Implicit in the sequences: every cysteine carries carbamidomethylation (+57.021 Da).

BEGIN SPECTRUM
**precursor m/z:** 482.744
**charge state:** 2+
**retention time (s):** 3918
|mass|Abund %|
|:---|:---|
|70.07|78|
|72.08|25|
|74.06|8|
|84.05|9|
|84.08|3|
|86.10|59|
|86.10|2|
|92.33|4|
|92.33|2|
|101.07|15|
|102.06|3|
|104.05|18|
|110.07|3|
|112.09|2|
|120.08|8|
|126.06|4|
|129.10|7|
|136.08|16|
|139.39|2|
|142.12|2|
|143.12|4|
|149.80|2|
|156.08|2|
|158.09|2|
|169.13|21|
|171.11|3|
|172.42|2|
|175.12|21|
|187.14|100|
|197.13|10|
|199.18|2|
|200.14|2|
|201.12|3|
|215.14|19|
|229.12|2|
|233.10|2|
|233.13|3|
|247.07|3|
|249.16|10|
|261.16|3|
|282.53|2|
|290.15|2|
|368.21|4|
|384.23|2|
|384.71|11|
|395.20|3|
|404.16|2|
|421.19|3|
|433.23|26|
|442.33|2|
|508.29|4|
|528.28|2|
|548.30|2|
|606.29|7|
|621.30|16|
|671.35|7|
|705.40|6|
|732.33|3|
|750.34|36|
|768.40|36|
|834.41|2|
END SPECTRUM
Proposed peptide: TIESLMDR, 99%
Formula: C39H69N11O15S | Calculated mass: 963.4695 Da | Intensity explained: 48% | Bond coverage: 5 of 7 | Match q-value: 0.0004 | Precursor neutral mass: 963.473 Da | Residues whose order the peaks leave open: T1-I2, S4-L5
Labelled peaks:
| m/z | ion |
|---|---|
| 74.06 | a(1) |
| 84.05 | Imm-E-18 |
| 86.10 | Imm-L/I |
| 102.06 | Imm-E |
| 104.05 | Imm-M |
| 112.09 | Imm-R-17 |
| 158.09 | y(1)-17 |
| 175.12 | y(1) |
| 187.14 | a(2) |
| 197.13 | b(2)-18 |
| 201.12 | int(SL) |
| 215.14 | b(2) |
| 247.07 | int(MD) |
| 290.15 | y(2) |
| 404.16 | y(3)-17 |
| 421.19 | y(3) |
| 621.30 | y(5) |
| 732.33 | y(6)-18 |
| 750.34 | y(6) |

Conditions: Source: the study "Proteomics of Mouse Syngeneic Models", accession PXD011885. The sample material stems from Mus musculus. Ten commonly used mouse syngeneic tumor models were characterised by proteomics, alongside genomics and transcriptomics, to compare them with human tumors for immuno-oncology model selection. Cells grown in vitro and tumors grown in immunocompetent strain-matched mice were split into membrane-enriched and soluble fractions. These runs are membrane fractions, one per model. Conditions of this sample: strain: F9; tumor type: teratocarcinoma; extract: membrane-enriched fraction. The proteins underwent trypsin digestion. Note that the data were acquired on Q Exactive with HCD fragmentation.